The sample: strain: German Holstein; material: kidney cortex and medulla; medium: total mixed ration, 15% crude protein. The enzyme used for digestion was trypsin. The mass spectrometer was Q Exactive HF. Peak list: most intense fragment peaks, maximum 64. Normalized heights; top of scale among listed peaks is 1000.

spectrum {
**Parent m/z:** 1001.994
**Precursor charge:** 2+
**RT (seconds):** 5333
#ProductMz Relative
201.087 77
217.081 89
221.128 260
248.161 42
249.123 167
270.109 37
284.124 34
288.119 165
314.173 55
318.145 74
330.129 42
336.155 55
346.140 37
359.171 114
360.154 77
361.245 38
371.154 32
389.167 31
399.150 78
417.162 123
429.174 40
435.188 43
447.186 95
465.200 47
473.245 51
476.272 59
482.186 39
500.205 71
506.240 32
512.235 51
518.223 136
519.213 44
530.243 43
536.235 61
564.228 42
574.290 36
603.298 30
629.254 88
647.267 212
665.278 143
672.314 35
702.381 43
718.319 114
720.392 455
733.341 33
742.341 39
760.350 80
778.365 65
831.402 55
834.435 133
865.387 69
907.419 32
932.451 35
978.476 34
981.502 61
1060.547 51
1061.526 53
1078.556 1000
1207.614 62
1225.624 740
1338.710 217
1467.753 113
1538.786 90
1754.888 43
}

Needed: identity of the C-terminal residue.
Lysine (K).

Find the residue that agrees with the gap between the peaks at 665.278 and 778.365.
With a residue mass of 113.084, leucine or isoleucine (L/I) matches the gap of 113.087.

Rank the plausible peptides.
1. TFSEAEIFPFNPFDLTK [secure]

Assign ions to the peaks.
int(EA) 201.087
int(SE) 217.081
a2 221.128
y2 248.161
b2 249.123
int(SEA-H2O) 270.109
int(SEA) 288.119
int(AEI) 314.173
b3-H2O 318.145
int(EAE) 330.129
b3 336.155
int(PFN) 359.171
int(PFD) 360.154
y3 361.245
int(SEAE) 417.162
int(FSEA) 435.188
b4-H2O 447.186
b4 465.200
y4 476.272
int(FPFN) 506.240
b5-H2O 518.223
b5 536.235
int(PFDLT) 574.290
b6-H2O 647.267
b6 665.278
y6-H2O 702.381
int(PFNPFD) 718.319
y6 720.392
b7-H2O 760.350
b7 778.365
y7 834.435
b8-H2O 907.419
y8 981.502
y9-H2O 1060.547
y9-NH3 1061.526
y9 1078.556
y10-H2O 1207.614
y10 1225.624
y11 1338.710
y12 1467.753
y13 1538.786

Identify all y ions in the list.
y2, y3, y4, y6, y7, y8, y9, y10, y11, y12 and y13.